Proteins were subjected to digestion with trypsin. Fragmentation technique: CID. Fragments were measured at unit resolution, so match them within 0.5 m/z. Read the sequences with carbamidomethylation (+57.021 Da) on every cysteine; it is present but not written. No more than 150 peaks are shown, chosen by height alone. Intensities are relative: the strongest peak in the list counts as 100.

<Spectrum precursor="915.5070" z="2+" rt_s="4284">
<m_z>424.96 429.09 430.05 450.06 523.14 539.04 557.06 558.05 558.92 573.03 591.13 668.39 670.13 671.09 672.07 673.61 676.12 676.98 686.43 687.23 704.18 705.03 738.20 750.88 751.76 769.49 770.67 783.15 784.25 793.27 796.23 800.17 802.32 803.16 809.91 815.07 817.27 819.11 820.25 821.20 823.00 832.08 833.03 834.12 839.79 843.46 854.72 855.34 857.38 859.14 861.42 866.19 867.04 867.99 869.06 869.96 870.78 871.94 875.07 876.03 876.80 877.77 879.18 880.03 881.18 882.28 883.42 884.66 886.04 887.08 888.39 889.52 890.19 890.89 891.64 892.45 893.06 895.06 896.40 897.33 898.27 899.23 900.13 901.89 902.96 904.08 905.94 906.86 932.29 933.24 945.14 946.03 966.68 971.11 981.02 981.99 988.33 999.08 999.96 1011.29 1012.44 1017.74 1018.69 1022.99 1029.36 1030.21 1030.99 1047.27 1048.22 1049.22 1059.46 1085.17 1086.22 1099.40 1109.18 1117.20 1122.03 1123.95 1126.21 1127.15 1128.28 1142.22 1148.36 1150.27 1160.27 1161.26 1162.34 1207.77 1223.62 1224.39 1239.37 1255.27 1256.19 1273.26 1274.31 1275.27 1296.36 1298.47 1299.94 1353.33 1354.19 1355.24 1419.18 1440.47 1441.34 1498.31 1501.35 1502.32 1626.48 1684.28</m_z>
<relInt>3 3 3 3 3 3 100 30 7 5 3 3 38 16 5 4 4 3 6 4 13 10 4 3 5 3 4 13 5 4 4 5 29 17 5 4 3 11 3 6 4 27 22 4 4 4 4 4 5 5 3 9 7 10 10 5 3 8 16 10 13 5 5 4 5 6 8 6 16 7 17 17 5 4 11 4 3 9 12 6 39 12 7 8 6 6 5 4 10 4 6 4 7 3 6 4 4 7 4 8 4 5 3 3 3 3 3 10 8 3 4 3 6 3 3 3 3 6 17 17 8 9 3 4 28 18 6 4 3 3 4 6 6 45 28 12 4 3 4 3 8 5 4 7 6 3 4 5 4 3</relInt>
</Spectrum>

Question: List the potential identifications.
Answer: IIYSGGIDLDILPQGAGK (firm, 99%)

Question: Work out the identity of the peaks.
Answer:
y6-H2O: 539.04
y6: 557.06
y6 iso1: 558.05
b6-H2O: 573.03
b6: 591.13
y7: 670.13
y7 iso1: 671.09
a7: 676.12
b7: 704.18
y8: 783.15
y8 iso1: 784.25
y16 2+: 802.32
b8: 819.11
b8 iso1: 820.25
y9-NH3: 881.18
y9: 898.27
y9 iso1: 899.23
b9: 932.29
b9 iso1: 933.24
y10: 1011.29
y10 iso1: 1012.44
b10-H2O: 1029.36
b10: 1047.27
b10 iso1: 1048.22
y11: 1126.21
b11: 1160.27
b11 iso1: 1161.26
y12: 1239.37
b12: 1273.26
b12 iso1: 1274.31
y13: 1296.36
y15: 1440.47
y15 iso1: 1441.34

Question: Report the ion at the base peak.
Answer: m/z 557.06 is identified as y6, representing the last 6 residues (PQGAGK), charge 1+.

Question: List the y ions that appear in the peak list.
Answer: y6, y7, y8, y9, y10, y11, y12, y13, y15 and y16.